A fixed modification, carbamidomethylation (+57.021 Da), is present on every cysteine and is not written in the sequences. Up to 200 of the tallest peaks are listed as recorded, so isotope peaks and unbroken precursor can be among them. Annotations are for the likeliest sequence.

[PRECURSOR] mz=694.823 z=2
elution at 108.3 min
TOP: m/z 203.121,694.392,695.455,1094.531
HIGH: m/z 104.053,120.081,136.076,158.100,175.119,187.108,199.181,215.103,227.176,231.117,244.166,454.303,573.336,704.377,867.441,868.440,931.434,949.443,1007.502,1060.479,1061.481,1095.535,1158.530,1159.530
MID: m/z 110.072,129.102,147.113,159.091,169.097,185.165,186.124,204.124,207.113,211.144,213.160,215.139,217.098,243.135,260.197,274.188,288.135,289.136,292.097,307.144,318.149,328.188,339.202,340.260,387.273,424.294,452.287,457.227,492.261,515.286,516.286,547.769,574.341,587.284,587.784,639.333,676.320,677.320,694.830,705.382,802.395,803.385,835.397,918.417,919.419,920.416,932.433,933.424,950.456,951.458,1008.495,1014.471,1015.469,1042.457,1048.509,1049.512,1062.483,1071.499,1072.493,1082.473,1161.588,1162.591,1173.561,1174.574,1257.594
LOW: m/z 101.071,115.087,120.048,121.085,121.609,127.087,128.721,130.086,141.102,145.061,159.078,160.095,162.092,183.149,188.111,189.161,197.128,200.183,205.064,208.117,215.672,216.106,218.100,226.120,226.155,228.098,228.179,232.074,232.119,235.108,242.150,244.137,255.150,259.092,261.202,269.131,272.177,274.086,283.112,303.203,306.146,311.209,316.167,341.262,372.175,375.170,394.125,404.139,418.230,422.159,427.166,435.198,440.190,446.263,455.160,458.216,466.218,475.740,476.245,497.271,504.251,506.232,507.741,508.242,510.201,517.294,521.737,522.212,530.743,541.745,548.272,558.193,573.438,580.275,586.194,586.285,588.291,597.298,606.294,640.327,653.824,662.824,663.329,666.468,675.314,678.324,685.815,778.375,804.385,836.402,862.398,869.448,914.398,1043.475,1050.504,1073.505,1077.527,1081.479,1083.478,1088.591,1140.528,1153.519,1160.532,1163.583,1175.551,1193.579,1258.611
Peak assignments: 175.119 is y1; 274.188 is y2; 387.273 is y3; 573.336 is y5; 704.377 is y6; 867.441 is y7; 1014.471 is y8; 507.741 is y8(2+); 1071.499 is y9; 1158.530 is y10; 1257.594 is y11; 231.117 is b2; 318.149 is b3; 375.170 is b4; 475.740 is y8-CH4SO(2+); 1007.502 is y9-CH4SO; 1094.531 is y10-CH4SO; 1140.528 is y10-H2O; 203.121 is a2; 662.824 is precursor-CH4SO(2+); 685.815 is precursor-H2O(2+); 274.086 is SGM(ox)-H2O internal; 292.097 is SGM(ox) internal; 455.160 is SGM(ox)Y internal; 104.053 is Imm-M; 136.076 is Imm-Y; 204.124 is a2 iso1; 232.119 is b2 iso1; 476.245 is y8-CH4SO(2+) iso1; 574.341 is y5 iso1; 663.329 is precursor-CH4SO(2+) iso1; 705.382 is y6 iso1; 868.440 is y7 iso1; 869.448 is y7 iso2; 1015.469 is y8 iso1; 1072.493 is y9 iso1; 1073.505 is y9 iso2; 1095.535 is y10-CH4SO iso1; 1159.530 is y10 iso1; 1160.532 is y10 iso2
Likeliest peptide: MVSGM(ox)YMGELVR (99%)
Theoretical neutral mass: 1387.6298 Da; Explained intensity: 35%; Bond coverage: 10 of 11; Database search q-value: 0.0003; Residues the ladder does not order: G8-E9

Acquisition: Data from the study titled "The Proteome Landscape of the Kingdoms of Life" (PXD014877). A survey of the proteomes of about 100 taxonomically diverse organisms from all kingdoms of life (bacteria, archaea, protists, fungi, plants, animals), measured with one standardized workflow using a microstructured chromatography column. Eukaryotic digests were split into 8 high-pH reversed-phase fractions, while prokaryotes were measured as single runs. The data are used to compare proteome composition across species and to train peptide property prediction. Sample conditions: organism: Gallus gallus; fraction: high-pH fraction 7. The digest was prepared with trypsin. MS instrument: Q Exactive | fragmentation: HCD.